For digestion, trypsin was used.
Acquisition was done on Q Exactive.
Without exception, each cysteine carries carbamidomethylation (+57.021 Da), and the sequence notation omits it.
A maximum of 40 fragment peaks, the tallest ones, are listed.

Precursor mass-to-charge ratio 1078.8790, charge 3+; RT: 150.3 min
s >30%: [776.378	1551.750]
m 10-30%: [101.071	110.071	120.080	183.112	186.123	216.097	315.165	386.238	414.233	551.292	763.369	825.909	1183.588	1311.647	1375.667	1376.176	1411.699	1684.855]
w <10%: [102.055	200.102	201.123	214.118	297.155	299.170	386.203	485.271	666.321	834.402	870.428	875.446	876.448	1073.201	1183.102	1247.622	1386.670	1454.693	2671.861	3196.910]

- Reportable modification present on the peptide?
  No modification to report.

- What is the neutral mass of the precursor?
  Applying (m/z − 1.00728) × 3 yields 3233.615 Da.

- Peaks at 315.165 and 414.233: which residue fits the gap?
  gap=99.068; residue=valine (V); residue mass=99.068

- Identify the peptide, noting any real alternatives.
  VTNVAGAQESMANLVVVPPTEHGVAPDFTQR 0.99

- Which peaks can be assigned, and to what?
  776.378 → y14++
1551.750 → y14+
551.292 → y4+
1376.176 → y26++ 13C
315.165 → b3+
414.233 → b4+
825.909 → y15++
186.123 → int. NV-CO
120.080 → imm(F)
110.071 → imm(H)
386.238 → a4+
101.071 → imm(Q)
183.112 → b2-H2O+
763.369 → y6+
216.097 → int. TN
1311.647 → y24++
1375.667 → y26++
201.123 → b2+
214.118 → int. NV
299.170 → int. ANL
297.155 → b3-H2O+
1247.622 → y23++
1073.201 → p-NH3+++
485.271 → b5+
1386.670 → b14+
666.321 → y5+
200.102 → int. AQ
102.055 → imm(E)
1183.102 → y22++
870.428 → b9+
875.446 → y16++
1454.693 → y13+
386.203 → int. TNVA
834.402 → y7+

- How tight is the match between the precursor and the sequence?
  Calculated m/z: 1078.8786; error: +0.4 ppm.

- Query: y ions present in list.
  y4, y5, y6, y7, y13, y14, y15, y16, y22, y23, y24 and y26.

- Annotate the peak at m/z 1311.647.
  You are looking at y24++ at m/z 1311.647, which corresponds to the last 24 residues (QESMANLVVVPPTEHGVAPDFTQR), charge 2+.

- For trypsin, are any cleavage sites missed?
  No site was missed.